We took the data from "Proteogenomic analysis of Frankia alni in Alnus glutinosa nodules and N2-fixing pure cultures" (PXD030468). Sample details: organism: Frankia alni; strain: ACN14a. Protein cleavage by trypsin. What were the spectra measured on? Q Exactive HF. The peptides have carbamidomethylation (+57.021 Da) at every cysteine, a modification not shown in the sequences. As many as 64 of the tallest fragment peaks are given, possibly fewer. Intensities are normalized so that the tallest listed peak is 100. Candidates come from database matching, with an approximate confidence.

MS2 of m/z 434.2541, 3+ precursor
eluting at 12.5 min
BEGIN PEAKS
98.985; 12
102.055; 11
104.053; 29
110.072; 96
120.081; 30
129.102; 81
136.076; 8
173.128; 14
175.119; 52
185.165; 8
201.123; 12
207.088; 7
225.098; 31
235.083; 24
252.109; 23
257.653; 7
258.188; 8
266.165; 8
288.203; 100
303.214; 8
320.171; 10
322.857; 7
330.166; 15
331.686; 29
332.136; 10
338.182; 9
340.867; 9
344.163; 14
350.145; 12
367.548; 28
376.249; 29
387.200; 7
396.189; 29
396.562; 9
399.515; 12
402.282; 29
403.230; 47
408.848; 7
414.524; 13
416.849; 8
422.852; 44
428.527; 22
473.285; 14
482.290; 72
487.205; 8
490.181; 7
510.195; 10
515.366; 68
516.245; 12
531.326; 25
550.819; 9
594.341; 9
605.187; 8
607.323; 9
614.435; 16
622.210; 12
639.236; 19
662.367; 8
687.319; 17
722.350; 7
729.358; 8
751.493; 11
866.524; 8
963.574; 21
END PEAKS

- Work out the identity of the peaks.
  175.119,y1 +R
303.214,y2 +K
402.282,y3 +V
515.366,y4 +L
258.188,y4 2+
614.435,y5 +V
751.493,y6 +H
376.249,y6 2+
866.524,y7 +D
963.574,y8 +P
482.290,y8 2+
550.819,y9 2+ +H
367.548,y9 3+
594.341,y10 2+ +S
396.562,y10 3+
201.123,b2 +LS
338.182,b3 +H
687.319,b6 +PDH
344.163,b6 2+
473.285,y8-H2O 2+
320.171,b3-H2O
173.128,a2
350.145,HPD internal
487.205,HPDH internal
110.072,imm. H

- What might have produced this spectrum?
  LSHPDHVLVKR
Estimated probability: 0.99